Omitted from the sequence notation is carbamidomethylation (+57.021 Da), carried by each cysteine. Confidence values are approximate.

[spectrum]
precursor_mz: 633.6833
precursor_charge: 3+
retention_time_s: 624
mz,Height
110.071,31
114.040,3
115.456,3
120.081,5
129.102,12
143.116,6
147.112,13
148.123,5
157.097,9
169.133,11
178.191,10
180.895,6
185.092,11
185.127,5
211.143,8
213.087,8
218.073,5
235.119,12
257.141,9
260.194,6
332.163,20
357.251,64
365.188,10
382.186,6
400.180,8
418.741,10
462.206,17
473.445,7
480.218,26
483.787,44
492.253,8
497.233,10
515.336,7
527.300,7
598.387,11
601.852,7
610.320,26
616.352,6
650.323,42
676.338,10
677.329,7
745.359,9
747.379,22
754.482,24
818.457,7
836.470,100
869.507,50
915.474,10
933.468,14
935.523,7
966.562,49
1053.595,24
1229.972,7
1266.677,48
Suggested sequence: GIPHSASPVSPDGVQIPLK
Estimated confidence: confident
Not ruled out: none in contention
PTMs: none | Theoretical neutral mass: 1898.0262 Da | Cleavages seen: 11 of 18 | Measured neutral mass: 1898.028 Da | Residues the ladder does not order: G1-S5, A6-S7, G13-V14, Q15-I16
Interpreted peaks: 147.112 is y1; 260.194 is y2; 357.251 is y3; 598.387 is y5; 754.482 is y7; 869.507 is y8; 966.562 is y9; 483.787 is y9++; 1053.595 is y10; 527.300 is y10++; 492.253 is b5; 650.323 is b7; 747.379 is b8; 933.468 is b10; 129.102 is y1-H2O; 616.352 is y12-H2O++; 365.188 is b8-H2O++; 915.474 is b10-H2O; 143.116 is a2; 157.097 is int GV; 185.092 is int SP; 211.143 is int IP; 213.087 is int PD; 235.119 is int PH; 400.180 is int DGVQ; 480.218 is int PHSAS; 497.233 is int PDGVQ; 610.320 is int PDGVQI; 110.071 is imm(H)

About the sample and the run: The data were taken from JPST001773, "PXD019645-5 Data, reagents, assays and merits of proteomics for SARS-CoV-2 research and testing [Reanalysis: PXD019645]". The enzyme used for digestion was trypsin. Analysis was carried out on Orbitrap Fusion Lumos.